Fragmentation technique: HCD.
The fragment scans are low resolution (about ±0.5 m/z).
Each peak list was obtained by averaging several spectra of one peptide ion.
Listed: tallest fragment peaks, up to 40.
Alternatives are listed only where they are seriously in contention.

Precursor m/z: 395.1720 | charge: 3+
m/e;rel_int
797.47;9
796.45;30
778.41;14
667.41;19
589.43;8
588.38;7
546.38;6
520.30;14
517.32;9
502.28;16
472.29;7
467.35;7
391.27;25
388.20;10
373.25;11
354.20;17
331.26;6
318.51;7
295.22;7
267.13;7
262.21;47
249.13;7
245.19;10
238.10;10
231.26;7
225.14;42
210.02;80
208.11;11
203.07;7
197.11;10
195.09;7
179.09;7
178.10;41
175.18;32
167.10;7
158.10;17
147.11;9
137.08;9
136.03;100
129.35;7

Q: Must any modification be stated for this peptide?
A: None to report.

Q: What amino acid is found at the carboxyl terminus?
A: Arginine, R.

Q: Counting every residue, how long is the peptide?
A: Residues: 9.

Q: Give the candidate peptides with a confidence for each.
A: YSHEFEESR
Probability: 99%

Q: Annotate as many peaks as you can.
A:
m/z 136.03: imm Y
m/z 158.10: y1-NH3+
m/z 175.18: y1+
m/z 245.19: y2-NH3+
m/z 262.21: y2+
m/z 373.25: y3-H2O+
m/z 388.20: b3+
m/z 391.27: y3+
m/z 467.35: y7++
m/z 517.32: b4+
m/z 520.30: y4+
m/z 667.41: y5+
m/z 778.41: y6-H2O+
m/z 796.45: y6+
m/z 797.47: y6+ isotope

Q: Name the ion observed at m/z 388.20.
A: You are looking at b3+ at m/z 388.20, which corresponds to the first 3 residues (YSH), charge 1+.

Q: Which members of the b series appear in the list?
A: b3 and b4.

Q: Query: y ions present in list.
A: y1, y2, y3, y4, y5, y6 and y7.